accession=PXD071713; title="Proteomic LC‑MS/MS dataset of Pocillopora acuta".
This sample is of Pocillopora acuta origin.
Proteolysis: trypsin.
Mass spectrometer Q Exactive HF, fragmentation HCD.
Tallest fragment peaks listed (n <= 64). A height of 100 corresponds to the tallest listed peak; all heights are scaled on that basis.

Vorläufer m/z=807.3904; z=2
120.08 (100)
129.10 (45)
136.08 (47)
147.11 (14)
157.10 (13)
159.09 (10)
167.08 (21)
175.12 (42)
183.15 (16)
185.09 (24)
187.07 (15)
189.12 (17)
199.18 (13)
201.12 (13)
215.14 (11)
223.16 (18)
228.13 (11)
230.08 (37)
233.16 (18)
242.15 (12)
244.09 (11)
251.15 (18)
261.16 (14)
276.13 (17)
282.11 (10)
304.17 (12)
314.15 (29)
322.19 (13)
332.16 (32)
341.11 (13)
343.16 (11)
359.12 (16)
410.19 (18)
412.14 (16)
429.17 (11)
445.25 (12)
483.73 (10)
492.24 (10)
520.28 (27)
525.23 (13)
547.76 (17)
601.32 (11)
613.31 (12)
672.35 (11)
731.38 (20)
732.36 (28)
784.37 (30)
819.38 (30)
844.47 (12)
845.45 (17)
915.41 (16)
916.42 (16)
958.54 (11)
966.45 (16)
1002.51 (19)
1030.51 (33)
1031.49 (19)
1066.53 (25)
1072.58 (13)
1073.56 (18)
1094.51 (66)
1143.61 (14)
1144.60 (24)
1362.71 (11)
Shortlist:
1) FRAPEAM(ox)FQPSFLG (prob. 80%)
Observed mass: 1612.766 Da
Peak labels: imm F at 120.08, b(9) at 1094.51, b(9)-64 at 1030.51, internal PSF at 332.16, b(7) at 819.38, internal PSF-18 at 314.15, y(5) at 520.28, b(7)(2+) at 410.19, y(2) at 189.12, b(9)(2+) at 547.76, b(8) at 966.45, internal PSFL at 445.25, b(6) at 672.35, b(8)(2+) at 483.73